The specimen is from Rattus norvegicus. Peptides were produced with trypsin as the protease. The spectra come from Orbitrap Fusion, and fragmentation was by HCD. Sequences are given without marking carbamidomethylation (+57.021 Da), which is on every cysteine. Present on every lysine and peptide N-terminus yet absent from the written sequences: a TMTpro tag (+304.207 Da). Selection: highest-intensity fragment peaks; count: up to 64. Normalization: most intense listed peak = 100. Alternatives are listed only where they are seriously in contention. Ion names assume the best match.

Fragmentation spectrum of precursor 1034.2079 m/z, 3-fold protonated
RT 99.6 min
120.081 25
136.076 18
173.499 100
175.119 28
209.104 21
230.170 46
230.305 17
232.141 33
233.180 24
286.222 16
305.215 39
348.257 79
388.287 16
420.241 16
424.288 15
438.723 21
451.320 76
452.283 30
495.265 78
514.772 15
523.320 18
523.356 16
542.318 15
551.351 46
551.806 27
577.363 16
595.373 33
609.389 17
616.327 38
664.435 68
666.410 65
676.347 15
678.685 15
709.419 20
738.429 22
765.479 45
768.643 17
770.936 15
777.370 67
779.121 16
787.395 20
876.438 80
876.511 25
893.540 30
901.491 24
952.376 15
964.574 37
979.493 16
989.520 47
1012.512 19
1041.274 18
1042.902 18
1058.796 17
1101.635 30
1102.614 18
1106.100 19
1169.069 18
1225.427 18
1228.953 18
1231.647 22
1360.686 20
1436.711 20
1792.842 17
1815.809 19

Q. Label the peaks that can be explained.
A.
120.081 → immonium F
136.076 → immonium Y
305.215 → whole tag
420.241 → b1
451.320 → y1
542.318 → y8-H2O++
577.363 → y3-H2O
595.373 → y3
666.410 → y4
765.479 → y5
777.370 → b5
876.438 → b6
876.511 → y6-NH3
893.540 → y6
964.574 → y7
989.520 → b7
1101.635 → y8
1102.614 → b8
1231.647 → b9
1360.686 → b10

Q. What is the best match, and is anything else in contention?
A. DGNGEVLLEEFSEYIHAQVASGK
Confidence in the match: high

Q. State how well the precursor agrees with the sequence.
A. Computed m/z 1034.2076, giving +0.3 ppm error.

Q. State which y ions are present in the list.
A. y1, y3, y4, y5, y6, y7 and y8.

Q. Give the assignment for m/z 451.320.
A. mz=451.320; ion=y1; description=the last residue (K), charge 1+